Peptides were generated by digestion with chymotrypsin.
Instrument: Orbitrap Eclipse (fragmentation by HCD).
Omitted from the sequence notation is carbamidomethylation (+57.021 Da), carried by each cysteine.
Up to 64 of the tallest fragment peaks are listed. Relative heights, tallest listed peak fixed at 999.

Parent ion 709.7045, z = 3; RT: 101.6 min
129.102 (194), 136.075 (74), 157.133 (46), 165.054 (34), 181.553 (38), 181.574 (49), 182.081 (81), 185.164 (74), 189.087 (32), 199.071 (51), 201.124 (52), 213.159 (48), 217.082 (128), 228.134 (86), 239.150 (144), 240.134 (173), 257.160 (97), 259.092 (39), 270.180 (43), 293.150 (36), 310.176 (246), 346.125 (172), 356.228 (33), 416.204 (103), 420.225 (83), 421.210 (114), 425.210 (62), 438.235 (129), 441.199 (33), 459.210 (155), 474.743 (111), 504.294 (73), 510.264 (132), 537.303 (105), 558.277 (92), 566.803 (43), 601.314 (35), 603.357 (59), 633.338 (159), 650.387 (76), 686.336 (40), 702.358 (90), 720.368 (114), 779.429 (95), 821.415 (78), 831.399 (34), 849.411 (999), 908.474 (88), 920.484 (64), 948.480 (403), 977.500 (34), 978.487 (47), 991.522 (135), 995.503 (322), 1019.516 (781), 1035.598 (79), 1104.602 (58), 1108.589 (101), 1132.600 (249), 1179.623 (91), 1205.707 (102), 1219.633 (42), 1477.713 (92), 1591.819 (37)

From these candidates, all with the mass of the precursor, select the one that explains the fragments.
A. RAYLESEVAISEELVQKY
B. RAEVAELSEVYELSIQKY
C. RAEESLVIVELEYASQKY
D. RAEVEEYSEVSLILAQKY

Answer: A
Matched b and y ion counts: 23 for A, 3 for B, 4 for C and 4 for D.

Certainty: very high, 99%
Ion assignments:
182.08,y1
310.18,y2
438.24,y3
537.30,y4
650.39,y5
779.43,y6
908.47,y7
995.50,y8
1108.59,y9
1179.62,y10
504.29,b4
633.34,b5
720.37,b6
849.41,b7
425.21,b7^2+
948.48,b8
474.74,b8^2+
1019.52,b9
510.26,b9^2+
1132.60,b10
566.80,b10^2+
1219.63,b11
1477.71,b13
293.15,y2-17
420.23,y3-18
421.21,y3-17
977.50,y8-18
978.49,y8-17
702.36,b6-18
831.40,b7-18
416.20,b7-18^2+
601.31,b11-18^2+
821.42,a7
920.48,a8
991.52,a9
1104.60,a10
185.16,int. LV-28
189.09,int. ES-28
199.07,int. ES-18
201.12,int. IS
213.16,int. LV
217.08,int. ES
228.13,int. VQ
257.16,int. QK
259.09,int. EE
346.13,int. ESE
356.23,int. VQK
459.21,int. LESE
136.08,Imm-Y